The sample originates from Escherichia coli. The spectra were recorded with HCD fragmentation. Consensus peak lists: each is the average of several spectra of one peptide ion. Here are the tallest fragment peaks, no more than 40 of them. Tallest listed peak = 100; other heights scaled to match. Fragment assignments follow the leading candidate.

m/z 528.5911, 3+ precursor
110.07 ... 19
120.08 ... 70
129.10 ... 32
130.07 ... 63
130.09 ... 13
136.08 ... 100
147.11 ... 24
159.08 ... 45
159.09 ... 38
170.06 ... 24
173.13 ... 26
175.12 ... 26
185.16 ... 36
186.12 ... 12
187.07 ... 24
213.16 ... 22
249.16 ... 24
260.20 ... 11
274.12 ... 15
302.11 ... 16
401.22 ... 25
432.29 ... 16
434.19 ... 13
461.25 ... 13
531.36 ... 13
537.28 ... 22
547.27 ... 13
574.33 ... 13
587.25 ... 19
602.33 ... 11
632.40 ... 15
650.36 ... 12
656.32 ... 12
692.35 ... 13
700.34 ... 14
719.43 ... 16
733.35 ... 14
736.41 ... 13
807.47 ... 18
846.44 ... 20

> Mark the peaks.
129.10 → y1-H2O
130.09 → y1-NH3
136.08 → imm Y
147.11 → y1
159.08 → a2
159.09 → imm W
187.07 → b2
260.20 → y2
432.29 → y4
531.36 → y5
587.25 → b5
632.40 → y6
719.43 → y7

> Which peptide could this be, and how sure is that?
DADWVDYSTVTALK
Certainty: firm

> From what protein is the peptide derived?
4-alpha-glucanotransferase (malQ, P15977), residues 246 to 259.

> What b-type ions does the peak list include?
b2 and b5.

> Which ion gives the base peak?
At m/z 136.08: imm Y, corresponding to the immonium ion of tyrosine.

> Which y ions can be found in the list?
y1, y2, y4, y5, y6 and y7.